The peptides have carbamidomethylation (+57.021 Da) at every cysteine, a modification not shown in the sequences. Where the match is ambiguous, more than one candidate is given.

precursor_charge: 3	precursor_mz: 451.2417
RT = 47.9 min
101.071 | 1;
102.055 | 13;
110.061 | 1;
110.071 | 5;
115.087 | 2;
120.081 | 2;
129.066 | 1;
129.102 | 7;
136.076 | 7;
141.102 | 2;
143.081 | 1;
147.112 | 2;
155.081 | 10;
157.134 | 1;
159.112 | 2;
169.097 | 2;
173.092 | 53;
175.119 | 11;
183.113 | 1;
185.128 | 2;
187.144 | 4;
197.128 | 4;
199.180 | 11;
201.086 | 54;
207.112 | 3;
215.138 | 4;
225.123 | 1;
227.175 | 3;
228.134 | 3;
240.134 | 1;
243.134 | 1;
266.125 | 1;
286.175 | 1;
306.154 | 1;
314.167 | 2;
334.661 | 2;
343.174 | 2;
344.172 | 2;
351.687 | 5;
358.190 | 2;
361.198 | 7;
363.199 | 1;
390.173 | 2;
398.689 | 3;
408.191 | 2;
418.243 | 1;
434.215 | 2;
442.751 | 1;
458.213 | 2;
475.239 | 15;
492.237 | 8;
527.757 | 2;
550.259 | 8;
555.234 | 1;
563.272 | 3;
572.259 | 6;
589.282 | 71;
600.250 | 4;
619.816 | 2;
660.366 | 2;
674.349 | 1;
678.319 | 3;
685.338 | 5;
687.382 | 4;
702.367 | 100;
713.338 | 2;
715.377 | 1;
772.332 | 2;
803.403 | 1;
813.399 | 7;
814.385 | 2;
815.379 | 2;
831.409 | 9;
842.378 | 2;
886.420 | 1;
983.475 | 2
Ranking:
- ILAAPAHQPYDR - 90%
Modified residues: none
Formula: C61H94N18O17
Monoisotopic mass: 1350.7044 Da
Precursor error: -0.9 ppm
Matched intensity: 14%
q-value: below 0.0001
Order not shown by the fragments: P9-D11
Matched peaks:
175.119: y(1)
550.259: y(4)
678.319: y(5)
815.379: y(6)
408.191: y(6)^2+
886.420: y(7)
983.475: y(8)
492.237: y(8)^2+
527.757: y(9)^2+
563.272: y(10)^2+
619.816: y(11)^2+
227.175: b(2)
199.180: a(2)
101.071: immonium Q
110.071: immonium H
136.076: immonium Y

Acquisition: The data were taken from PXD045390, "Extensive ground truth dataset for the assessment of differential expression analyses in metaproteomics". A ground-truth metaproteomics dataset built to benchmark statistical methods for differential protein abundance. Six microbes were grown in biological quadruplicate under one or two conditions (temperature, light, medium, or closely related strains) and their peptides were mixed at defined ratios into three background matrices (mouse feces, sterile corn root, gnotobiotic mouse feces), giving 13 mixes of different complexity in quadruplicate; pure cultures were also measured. The proteins had been digested by trypsin. The instrument in this experiment was Orbitrap Exploris 480; ions were fragmented by HCD.